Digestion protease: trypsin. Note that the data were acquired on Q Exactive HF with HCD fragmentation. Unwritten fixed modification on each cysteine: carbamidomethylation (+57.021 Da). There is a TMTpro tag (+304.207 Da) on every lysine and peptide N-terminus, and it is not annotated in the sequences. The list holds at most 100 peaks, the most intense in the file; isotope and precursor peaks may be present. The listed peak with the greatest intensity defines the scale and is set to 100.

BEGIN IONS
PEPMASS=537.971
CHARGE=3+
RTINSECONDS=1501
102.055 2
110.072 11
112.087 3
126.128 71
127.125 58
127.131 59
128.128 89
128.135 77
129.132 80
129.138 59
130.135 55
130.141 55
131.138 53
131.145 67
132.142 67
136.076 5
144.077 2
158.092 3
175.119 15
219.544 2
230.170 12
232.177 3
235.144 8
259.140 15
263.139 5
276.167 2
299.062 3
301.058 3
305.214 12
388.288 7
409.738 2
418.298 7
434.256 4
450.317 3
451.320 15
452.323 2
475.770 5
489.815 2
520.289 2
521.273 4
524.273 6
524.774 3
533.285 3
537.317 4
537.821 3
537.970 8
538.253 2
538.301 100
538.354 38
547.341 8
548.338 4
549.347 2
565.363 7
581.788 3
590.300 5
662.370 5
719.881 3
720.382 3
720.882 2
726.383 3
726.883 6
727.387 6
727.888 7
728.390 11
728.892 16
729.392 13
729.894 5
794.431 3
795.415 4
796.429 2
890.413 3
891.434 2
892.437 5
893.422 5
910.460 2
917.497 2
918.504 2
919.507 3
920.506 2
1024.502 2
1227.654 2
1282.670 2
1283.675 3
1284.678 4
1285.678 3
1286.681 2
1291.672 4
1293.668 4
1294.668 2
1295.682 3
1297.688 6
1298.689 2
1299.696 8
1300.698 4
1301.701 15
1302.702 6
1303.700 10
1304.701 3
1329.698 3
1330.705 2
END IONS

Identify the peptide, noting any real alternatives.
IEDRNDNK
ID confidence: 99%
Alternative assignments: none found

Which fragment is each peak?
y1 = 451.32 | y2 = 565.36 | y4 = 794.43 | y5^2+ = 475.77 | y6^2+ = 533.29 | b1 = 418.30 | b2 = 547.34 | b3 = 662.37 | b4^2+ = 409.74 | b6^2+ = 524.27 | prec^3+ = 537.97 | immonium E = 102.06 | immonium R-17 = 112.09 | cleaved tag = 305.21 | reporter ion = 126.13 | reporter ion = 127.13 | reporter ion = 127.13 | reporter ion = 128.13 | reporter ion = 128.14 | reporter ion = 129.13 | reporter ion = 129.14 | reporter ion = 130.14 | reporter ion = 130.14 | reporter ion = 131.14 | reporter ion = 131.15 | reporter ion = 132.14 | y1 13C = 452.32 | b6^2+ 13C = 524.77

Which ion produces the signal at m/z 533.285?
You are looking at y6^2+ at m/z 533.285, which corresponds to the last 6 residues (DRNDNK), charge 2+.

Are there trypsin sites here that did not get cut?
Yes, 1; the enzyme did not cut after R4.

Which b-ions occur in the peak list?
b1, b2, b3, b4 and b6.

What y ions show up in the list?
y1, y2, y4, y5 and y6.